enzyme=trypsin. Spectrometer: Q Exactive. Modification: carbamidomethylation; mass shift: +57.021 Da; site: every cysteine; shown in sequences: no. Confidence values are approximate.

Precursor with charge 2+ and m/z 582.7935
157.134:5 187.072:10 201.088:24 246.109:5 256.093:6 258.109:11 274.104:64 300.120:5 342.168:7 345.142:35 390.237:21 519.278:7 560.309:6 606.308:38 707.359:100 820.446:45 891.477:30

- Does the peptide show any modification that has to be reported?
  The answer is no.

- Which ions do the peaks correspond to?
  390.237 y4
519.278 y5
606.308 y6
707.359 y7
820.446 y8
891.477 y9
274.104 b3
345.142 b4
256.093 b3-H2O
246.109 a3
187.072 int(GE)
201.088 int(EA)
258.109 int(GEA)

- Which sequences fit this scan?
  SGEALTSEGSVK (0.99)